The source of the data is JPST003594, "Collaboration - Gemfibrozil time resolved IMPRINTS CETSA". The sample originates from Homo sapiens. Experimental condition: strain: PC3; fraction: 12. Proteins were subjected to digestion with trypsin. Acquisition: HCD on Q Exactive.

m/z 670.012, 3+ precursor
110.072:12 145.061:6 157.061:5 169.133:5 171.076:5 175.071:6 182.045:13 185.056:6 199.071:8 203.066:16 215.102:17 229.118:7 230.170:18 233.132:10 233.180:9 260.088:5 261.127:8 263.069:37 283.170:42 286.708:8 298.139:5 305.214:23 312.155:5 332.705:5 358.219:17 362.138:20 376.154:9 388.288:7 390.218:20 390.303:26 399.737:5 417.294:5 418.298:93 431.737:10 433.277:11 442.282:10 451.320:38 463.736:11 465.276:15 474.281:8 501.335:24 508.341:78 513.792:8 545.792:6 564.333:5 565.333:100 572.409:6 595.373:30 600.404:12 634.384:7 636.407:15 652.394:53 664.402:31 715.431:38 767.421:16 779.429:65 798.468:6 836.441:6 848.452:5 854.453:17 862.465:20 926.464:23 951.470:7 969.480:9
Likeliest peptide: (+304.21)-IM(+15.99)VDM(+15.99)LDSDGSGK(+304.21)
Probability correct: 99%
Other possibilities: none in contention
Mods: a TMTpro tag on the N-terminus, oxidation on M2, oxidation on M5 and a TMTpro tag on K13; Calculated monoisotopic mass: 2007.0150 Da; Matched intensity: 75%; Species: Homo sapiens; Measured neutral mass: 2007.014 Da
Ion assignments:
int. GS	145.06
int. DS-CO	175.07
int. DS-H2O	185.06
int. DS	203.07
int. VD	215.10
int. LD	229.12
int. M(+15.99)L-CO	233.13
int. SDG	260.09
int. M(+15.99)L	261.13
int. DM(+15.99)	263.07
tag ion	305.21
int. M(+15.99)VD	362.14
int. DM(+15.99)L	376.15
a1	390.30
b1	418.30
y1	451.32
b2-CH4SO	501.34
y2	508.34
b2	565.33
y3	595.37
b3-CH4SO	600.40
y4-H2O	634.38
a3	636.41
y4	652.39
b3	664.40
b4-CH4SO	715.43
y5	767.42
b4	779.43
y6-H2O	836.44
y6	854.45
b5-CH4SO	862.47
b5	926.46
y7-H2O	951.47
y7	969.48